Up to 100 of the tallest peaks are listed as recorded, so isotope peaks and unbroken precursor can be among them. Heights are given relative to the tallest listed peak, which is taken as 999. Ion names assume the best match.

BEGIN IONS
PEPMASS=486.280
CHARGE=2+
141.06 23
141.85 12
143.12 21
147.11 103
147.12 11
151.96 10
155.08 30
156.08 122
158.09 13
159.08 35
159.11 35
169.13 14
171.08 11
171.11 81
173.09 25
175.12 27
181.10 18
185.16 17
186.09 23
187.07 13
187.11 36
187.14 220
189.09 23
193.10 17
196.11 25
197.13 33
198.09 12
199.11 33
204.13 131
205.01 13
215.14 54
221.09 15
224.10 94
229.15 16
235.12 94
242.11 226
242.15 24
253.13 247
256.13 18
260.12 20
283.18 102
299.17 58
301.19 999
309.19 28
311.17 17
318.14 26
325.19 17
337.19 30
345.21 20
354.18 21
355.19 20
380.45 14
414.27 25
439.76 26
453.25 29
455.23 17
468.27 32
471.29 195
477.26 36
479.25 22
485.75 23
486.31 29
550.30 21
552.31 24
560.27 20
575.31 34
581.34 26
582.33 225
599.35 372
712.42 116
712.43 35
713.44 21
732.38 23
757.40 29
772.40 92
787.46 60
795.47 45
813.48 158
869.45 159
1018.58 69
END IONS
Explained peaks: 141.06 = b2-H2O, 143.12 = internal-GL-CO, 147.11 = y1, 155.08 = internal-PG, 158.09 = internal-QG-CO, 159.08 = b2, 171.11 = internal-GL, 186.09 = internal-QG, 187.11 = y2-NH3, 187.14 = internal-TI-CO, 197.13 = internal-TI-H2O, 204.13 = y2, 215.14 = internal-TI, 242.11 = b3-H2O, 242.15 = internal-IQ, 260.12 = b3, 283.18 = y3-H2O, 299.17 = internal-IQG, 301.19 = y3, 325.19 = internal-GLPG, 355.19 = b4-H2O, 414.27 = y4, 471.29 = y5, 582.33 = y6-NH3, 599.35 = y6, 712.43 = y7, 795.47 = y8-H2O, 813.48 = y8
Candidate peptides:
  GTTIQGLPGK (0.99)
Mods: none
Chemical formula: C42H74N12O14
Intensity explained: 63%
Backbone bonds with an ion: 8 of 9
Source protein: BRCA2-interacting transcriptional repressor EMSY (EMSY, Q7Z589)
Species: Homo sapiens
Neutral mass: 970.545 Da

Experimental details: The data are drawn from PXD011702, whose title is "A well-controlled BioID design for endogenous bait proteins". Biological source: Homo sapiens. The study develops a BioID proximity-labelling design for endogenous p53 in which a T2A-BirA* module is knocked into the TP53 locus and a base editor converts T2A cleavage into a p53-BirA* fusion, giving isogenic control and bait populations. Endogenous-design samples are compared with forced overexpression of p53-BirA* and parental controls by label-free quantification after doxorubicin treatment, in biological triplicate. Sample details: strain: HCT116; material: cells; treatment: doxorubicin and biotin; dose: doxorubicin 1 µM; biotin 50 µM; time: 24 h; medium: McCoy's 5A with dialyzed FBS; extract: streptavidin enrichment of biotinylated proteins. Proteolysis was carried out with trypsin. These spectra were measured on Q Exactive. These are deconvoluted peaks, so an ion of higher charge, the precursor included, can appear at its 1+ m/z.